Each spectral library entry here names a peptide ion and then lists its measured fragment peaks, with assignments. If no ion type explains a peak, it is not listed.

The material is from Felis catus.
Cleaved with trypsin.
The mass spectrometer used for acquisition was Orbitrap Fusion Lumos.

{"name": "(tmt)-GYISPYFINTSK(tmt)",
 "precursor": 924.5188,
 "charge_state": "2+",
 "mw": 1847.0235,
 "ms2": [[120.080, 0.10, "imm(F)"], [136.075, 0.24, "imm(Y)"], [230.170, 0.79, "tag ion"], [233.128, 0.06, "PY-28 internal"], [261.122, 0.08, "PY internal"], [287.192, 0.29, "b1"], [376.276, 0.35, "y1"], [422.260, 0.44, "a2"], [450.255, 1.00, "b2"], [463.308, 0.34, "y2"], [535.345, 0.38, "a3"], [563.340, 0.67, "b3"], [564.355, 0.28, "y3"], [622.377, 0.21, "a4"], [632.360, 0.11, "b4-18"], [650.372, 0.83, "b4"], [678.398, 0.53, "y4"], [791.482, 0.23, "y5"], [882.492, 0.30, "a6"], [892.485, 0.09, "b6-18"], [910.485, 0.27, "b6"], [915.513, 0.25, "parent-18^2"], [938.549, 0.31, "y6"], [1029.560, 0.22, "a7"], [1057.555, 0.42, "b7"], [1101.619, 0.07, "y7"], [1170.641, 0.27, "b8"], [1198.667, 0.92, "y8"], [1256.680, 0.09, "a9"], [1284.684, 0.13, "b9"], [1285.698, 0.49, "y9"]]}
ID confidence: near certain

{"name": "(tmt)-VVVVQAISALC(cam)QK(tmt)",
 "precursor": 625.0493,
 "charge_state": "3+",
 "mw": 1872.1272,
 "ms2": [[101.071, 0.15, "imm(Q)"], [230.169, 0.64, "tag ion"], [324.172, 0.11, "y3-17^2"], [329.236, 0.11, "b1"], [332.686, 0.15, "y3^2"], [376.275, 1.00, "y1"], [428.308, 0.16, "b2"], [487.307, 0.13, "y2-17"], [504.330, 0.37, "y2"], [527.375, 0.60, "b3"], [664.364, 0.67, "y3"], [754.501, 0.52, "b5"], [777.449, 0.38, "y4"], [825.538, 0.84, "b6"], [848.484, 0.13, "y5"], [935.517, 0.41, "y6"], [938.619, 0.13, "b7"], [1078.676, 0.13, "b9-18"]]}
ID confidence: near certain

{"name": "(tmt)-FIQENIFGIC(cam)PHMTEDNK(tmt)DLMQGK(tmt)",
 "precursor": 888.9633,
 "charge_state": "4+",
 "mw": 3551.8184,
 "ms2": [[110.071, 0.12, "imm(H)"], [120.081, 0.20, "imm(F)"], [230.170, 0.62, "tag ion"], [376.275, 1.00, "y1"], [433.297, 0.16, "y2"], [669.010, 0.11, "y13^3"], [687.389, 0.14, "y8-18^2"], [696.408, 0.26, "y8^2"], [701.360, 0.17, "y14^3"], [747.422, 0.14, "b4"], [805.478, 0.18, "y5"], [861.466, 0.44, "b5"], [868.967, 0.47, "y11^2"], [934.485, 0.37, "y12^2"], [974.552, 0.25, "b6"], [1003.011, 0.13, "y13^2"], [1051.543, 0.47, "y14^2"], [1121.609, 0.16, "b7"], [1178.636, 0.31, "b8"], [1216.612, 0.18, "y17^2"], [1290.137, 0.18, "y18^2"], [1291.722, 0.16, "b9"]]}
ID confidence: near certain